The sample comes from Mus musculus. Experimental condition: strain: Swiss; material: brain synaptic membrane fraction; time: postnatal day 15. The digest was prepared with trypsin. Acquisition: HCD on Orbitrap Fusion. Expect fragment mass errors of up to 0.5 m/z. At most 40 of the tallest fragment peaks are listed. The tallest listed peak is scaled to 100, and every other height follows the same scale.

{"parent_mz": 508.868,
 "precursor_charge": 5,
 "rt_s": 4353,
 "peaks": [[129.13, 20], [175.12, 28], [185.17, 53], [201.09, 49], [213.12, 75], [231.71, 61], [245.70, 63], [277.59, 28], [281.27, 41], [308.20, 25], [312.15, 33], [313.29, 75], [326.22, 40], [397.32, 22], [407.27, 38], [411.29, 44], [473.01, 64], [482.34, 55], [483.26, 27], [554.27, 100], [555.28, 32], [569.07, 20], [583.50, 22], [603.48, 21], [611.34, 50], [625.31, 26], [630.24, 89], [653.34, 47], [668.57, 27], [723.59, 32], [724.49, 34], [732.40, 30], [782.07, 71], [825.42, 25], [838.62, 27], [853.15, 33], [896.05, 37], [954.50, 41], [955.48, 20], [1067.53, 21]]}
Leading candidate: GLHVM(ox)VPDIVQMHIETLEAVHR, 0.99
Molecular formula: C111H182N32O32S2
Matched intensity: 58%
Cleavages seen: 16 of 21
Protein match: Myotubularin-related protein 5 (Sbf1, Q6ZPE2)
Position in protein: 850-871
Observed mass: 2539.304 Da
Order not fixed by the main ion series: G1-H3, V10-Q11, M12-I14
Peak identities:
y1+: 175.12
y2+: 312.15
y3+: 411.29
y4+: 482.34
y5+: 611.34
y6+: 724.49
y7+: 825.42
y8+: 954.50
y11++: 668.57
y13++: 782.07
y14++: 838.62
y15++: 896.05
y16+++: 630.24
b3+: 308.20
b4+: 407.27
b5+: 554.27
b5++: 277.59
b6+: 653.34
b11++: 603.48
a6+: 625.31
y12++ or b7-H2O+: 732.40
y9+ or y18++: 1067.53
b5+ 13C: 555.28
y8+ 13C: 955.48